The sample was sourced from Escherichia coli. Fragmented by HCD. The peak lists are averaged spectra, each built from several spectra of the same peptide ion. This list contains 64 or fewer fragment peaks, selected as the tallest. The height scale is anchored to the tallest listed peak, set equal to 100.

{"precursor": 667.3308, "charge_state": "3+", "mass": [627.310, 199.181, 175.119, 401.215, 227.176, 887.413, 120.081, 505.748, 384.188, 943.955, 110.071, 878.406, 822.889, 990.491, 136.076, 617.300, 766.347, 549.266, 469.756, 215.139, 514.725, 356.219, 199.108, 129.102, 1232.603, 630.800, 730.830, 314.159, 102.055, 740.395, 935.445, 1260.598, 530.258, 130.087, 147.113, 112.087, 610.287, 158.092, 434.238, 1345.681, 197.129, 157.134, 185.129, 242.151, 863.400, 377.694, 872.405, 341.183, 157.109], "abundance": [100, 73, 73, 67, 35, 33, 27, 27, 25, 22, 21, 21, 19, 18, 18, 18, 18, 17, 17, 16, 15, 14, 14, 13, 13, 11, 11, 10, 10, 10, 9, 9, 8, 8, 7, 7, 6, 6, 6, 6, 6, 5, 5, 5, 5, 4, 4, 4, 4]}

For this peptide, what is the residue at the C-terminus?
R, that is, arginine.

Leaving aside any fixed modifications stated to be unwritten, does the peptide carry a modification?
Yes. Present: a potassium ion in place of a proton on D9.

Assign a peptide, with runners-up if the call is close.
ILELAGFLDSYIPEPER, carrying a potassium ion in place of a proton (+37.956 Da) at an undetermined site
Confidence in the match: confident

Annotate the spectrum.
175.119 → y1
401.215 → y3
530.258 → y4
627.310 → y5
314.159 → y5²⁺
740.395 → y6
990.491 → y8
730.830 → y12²⁺
766.347 → y13²⁺
822.889 → y14²⁺
887.413 → y15²⁺
943.955 → y16²⁺
227.176 → b2
356.219 → b3
1260.598 → b11
157.109 → y1-H2O
158.092 → y1-NH3
384.188 → y3-NH3
610.287 → y5-NH3
878.406 → y15-H2O²⁺
935.445 → y16-NH3²⁺
199.181 → a2
1232.603 → a11
157.134 → int(LA-CO)
185.129 → int(LA)
242.151 → int(LAG)
102.055 → immonium E
112.087 → immonium R-NH3
120.081 → immonium F
136.076 → immonium Y